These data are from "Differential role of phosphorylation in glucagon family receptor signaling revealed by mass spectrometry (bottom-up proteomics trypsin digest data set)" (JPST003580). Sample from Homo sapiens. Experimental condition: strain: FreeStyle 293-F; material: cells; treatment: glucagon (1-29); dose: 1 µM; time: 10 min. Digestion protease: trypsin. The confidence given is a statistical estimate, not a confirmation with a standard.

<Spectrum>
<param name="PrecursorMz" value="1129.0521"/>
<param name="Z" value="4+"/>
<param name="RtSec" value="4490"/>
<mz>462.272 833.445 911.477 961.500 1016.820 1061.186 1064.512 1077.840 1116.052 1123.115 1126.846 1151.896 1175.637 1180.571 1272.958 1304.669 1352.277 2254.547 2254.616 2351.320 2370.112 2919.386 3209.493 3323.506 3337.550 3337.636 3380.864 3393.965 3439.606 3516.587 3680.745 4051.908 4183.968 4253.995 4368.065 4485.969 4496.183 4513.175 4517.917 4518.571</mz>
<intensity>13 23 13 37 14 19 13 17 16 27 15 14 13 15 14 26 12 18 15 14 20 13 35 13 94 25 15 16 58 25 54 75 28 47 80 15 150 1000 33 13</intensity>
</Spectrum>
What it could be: {"QGVDADINGLRQVLDNLTM[+15.9949]EKSDLEM[+15.9949]QYETLQEELMALK": 0.60}
Neutral mass: 4512.179 Da
Identified fragments: 462.272 y(4); 833.445 y(7); 961.500 y(8); 1175.637 y(10); 1304.669 y(11); 2919.386 y(24); 911.477 b(17)++; 3209.493 b(28); 3439.606 b(30); 3680.745 b(32); 4051.908 b(35); 4253.995 b(37); 4368.065 y(38)-NH3; 4513.175 prec